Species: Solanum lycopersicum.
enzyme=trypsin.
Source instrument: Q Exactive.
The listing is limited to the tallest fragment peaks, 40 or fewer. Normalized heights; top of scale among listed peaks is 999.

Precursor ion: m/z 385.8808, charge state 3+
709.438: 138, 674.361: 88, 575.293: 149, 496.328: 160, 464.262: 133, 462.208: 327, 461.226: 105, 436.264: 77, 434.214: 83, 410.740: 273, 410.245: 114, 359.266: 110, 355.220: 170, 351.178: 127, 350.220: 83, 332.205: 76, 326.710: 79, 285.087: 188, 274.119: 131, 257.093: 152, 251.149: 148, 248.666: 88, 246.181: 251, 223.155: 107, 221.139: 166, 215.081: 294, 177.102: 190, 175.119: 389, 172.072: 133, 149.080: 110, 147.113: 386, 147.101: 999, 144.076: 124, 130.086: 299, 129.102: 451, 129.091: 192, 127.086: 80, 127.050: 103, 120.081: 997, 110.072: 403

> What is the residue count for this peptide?
Residue count: 11.

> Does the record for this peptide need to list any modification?
No.

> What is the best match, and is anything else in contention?
1. NGFQGGVHIVK (very strong, 99%)

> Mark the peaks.
m/z 110.072: imm H
m/z 120.081: imm F
m/z 129.102: y(1)-H2O
m/z 130.086: y(1)-NH3
m/z 144.076: a(2)
m/z 147.113: y(1)
m/z 172.072: b(2)
m/z 223.155: internal-HI-CO
m/z 246.181: y(2)
m/z 248.666: y(4)^2
m/z 251.149: internal-HI
m/z 326.710: y(6)^2
m/z 350.220: internal-VHI
m/z 351.178: internal-GGVH
m/z 355.220: y(7)^2
m/z 359.266: y(3)
m/z 410.740: y(8)-NH3^2
m/z 496.328: y(4)
m/z 709.438: y(7)

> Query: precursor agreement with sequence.
Referenced to the computed m/z of 385.8805, the error is +0.8 ppm.